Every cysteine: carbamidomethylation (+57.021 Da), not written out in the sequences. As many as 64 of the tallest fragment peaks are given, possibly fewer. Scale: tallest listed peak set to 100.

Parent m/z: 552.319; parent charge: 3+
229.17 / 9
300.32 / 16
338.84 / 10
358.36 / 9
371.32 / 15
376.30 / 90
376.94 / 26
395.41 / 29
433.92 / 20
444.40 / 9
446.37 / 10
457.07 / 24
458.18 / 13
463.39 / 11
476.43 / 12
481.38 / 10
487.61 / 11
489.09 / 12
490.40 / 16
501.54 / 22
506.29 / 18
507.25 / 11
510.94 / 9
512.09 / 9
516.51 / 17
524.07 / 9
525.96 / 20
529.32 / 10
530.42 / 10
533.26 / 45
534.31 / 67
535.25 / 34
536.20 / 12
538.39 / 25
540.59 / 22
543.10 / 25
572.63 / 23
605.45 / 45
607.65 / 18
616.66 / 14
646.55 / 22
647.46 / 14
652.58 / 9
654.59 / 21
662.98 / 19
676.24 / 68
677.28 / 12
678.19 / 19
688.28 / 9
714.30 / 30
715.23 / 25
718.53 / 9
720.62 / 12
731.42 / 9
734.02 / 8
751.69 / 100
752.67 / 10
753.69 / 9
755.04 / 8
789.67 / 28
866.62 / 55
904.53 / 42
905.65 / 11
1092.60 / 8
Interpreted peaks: 376.30 is y7²⁺, 395.41 is b8²⁺, 433.92 is y8²⁺, 444.40 is y4, 463.39 is b4, 490.40 is y9²⁺, 501.54 is b10²⁺, 525.96 is y10²⁺, 534.31 is b5, 605.45 is b6, 654.59 is y6, 662.98 is b13²⁺, 676.24 is b7, 677.28 is b7 13C, 751.69 is y7, 752.67 is y7 13C, 755.04 is b15²⁺, 789.67 is b8, 866.62 is y8, 904.53 is b9, 905.65 is b9 13C
Peptide: LSDFAAALDPPLLIAK [confident, 99%]
PTMs: none
Share of listed intensity explained: 51%
Bond coverage: 10 of 15
Precursor neutral mass: 1653.935 Da

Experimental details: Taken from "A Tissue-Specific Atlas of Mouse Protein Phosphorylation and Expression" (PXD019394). The sample was taken from Mus musculus. Part of a tissue atlas of mouse protein expression and phosphorylation across nine tissues. These runs hold brain protein expression profiled by GeLC-MS, with 12 gel slices, and testis phosphoproteome profiled by SCX fractionation and IMAC enrichment, with 12 fractions each injected twice. Conditions of this sample: run type: fraction series; material: brain; extract: whole proteome, in-gel tryptic digest; fraction: 2. Protease for the digest: trypsin. How were the spectra acquired? On LTQ Orbitrap, using CID. Fragment masses are of low resolution, good to about 0.5 m/z.